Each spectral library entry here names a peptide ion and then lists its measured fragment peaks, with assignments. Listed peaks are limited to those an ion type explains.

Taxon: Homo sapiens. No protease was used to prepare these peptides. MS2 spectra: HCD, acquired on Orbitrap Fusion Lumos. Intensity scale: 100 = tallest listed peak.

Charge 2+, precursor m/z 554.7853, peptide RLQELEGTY
131.082	12	internal GT-CO
136.076	59	Imm-Y
159.076	13	internal GT
182.081	98	y1
265.118	10	y2-H2O
283.128	19	y2
322.139	31	y3-H2O
398.251	13	b3
527.293	49	b4
545.777	35	prec-H2O 2+
612.381	13	a5
640.378	52	b5
741.426	22	a6
769.421	100	b6
826.442	75	b7
899.495	38	a8
909.482	37	b8-H2O
927.489	80	b8
Confidence: 99%

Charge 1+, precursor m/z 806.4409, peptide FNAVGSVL
120.081	16	Imm-F
187.107	5	internal SV
226.118	14	internal VGS-H2O
231.170	4	y2
244.129	6	internal VGS
262.118	67	b2
285.155	9	internal NAV
315.166	6	internal AVGS
333.155	100	b3
342.177	4	internal NAVG
357.213	4	y4-H2O
404.229	14	a4
415.198	5	b4-NH3
432.224	10	b4
558.267	12	b6-H2O
559.250	4	b6-NH3
576.277	8	b6
657.336	7	b7-H2O
675.344	4	b7
Confidence: 98%

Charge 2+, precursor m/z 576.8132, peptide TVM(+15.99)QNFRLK
120.081	9	Imm-F
129.102	25	y1-H2O
147.113	13	y1
173.128	100	a2
201.123	35	b2
348.159	10	b3
416.297	10	y3
444.756	42	y7-CH4SO 2+
476.755	79	y7 2+
526.290	15	y8 2+
544.815	75	prec-CH4SO 2+
563.366	13	y4
568.303	7	prec-NH3 2+
677.412	26	y5
788.443	11	y6-NH3
805.469	57	y6
888.506	65	y7-CH4SO
935.478	10	y7-NH3
952.504	71	y7
Confidence: 99%

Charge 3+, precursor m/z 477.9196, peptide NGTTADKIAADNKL
132.102	19	y1
144.077	19	a2
172.072	25	b2
260.197	23	y2
374.240	48	y3
489.266	22	y4
529.795	29	y10 2+
560.303	53	y5
580.321	40	y11 2+
631.341	100	y6
744.426	30	y7
Confidence: 99%